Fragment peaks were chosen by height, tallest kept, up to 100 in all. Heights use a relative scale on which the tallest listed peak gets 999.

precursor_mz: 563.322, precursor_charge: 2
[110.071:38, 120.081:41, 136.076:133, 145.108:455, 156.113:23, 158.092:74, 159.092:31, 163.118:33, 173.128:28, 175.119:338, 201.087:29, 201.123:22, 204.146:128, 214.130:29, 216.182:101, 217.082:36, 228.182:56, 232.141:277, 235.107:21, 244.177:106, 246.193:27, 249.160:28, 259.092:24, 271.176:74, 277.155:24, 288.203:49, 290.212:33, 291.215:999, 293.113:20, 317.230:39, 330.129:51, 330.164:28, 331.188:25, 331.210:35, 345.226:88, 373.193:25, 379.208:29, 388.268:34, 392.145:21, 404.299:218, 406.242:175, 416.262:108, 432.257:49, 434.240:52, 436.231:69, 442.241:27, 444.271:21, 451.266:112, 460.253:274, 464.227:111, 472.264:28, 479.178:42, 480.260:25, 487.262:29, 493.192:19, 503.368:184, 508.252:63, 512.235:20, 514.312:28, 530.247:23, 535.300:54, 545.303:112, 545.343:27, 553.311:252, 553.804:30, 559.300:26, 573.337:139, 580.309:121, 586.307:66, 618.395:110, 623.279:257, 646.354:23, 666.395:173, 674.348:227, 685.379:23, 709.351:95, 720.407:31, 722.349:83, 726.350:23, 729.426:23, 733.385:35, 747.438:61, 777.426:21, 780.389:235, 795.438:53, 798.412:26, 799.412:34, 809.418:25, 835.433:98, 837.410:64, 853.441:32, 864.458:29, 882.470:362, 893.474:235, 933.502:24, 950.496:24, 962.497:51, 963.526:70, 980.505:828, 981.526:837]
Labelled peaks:
120.081,imm(F)
145.108,whole tag
216.182,a1
244.177,b1
291.215,y1
330.164,int SEL
331.210,b2
406.242,y2
432.257,a3
442.241,b3-H2O
460.253,b3
535.300,y3-H2O
545.343,a4
553.311,y3
573.337,b4
666.395,y4
720.407,b5
777.426,y5-H2O
795.438,y5
835.433,b6
864.458,y6-H2O
882.470,y6
Top hit: (+144.10)-VSELFDK(+144.10)
Assignment confidence: 0.98
PTMs: an iTRAQ 4-plex tag on the N-terminus and an iTRAQ 4-plex tag on K7
Monoisotopic mass: 1124.6321 Da
Share of listed intensity explained: 34%
Bond coverage: 6 of 6
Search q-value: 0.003
Protein match: Sorting nexin-6 (Snx6, Q6P8X1)
Residues: 270-276
Precursor neutral mass: 1124.629 Da
Residues whose order the peaks leave open: none

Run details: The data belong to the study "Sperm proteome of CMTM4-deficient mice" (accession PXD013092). The sample was sourced from Mus musculus. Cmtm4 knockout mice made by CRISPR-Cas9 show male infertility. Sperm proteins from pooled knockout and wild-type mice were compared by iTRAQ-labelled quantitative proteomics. Sample conditions: material: sperm; itraq mix: Cmtm4 knockout and wild type. Digestion enzyme: trypsin. Mass spectrometer: Q Exactive.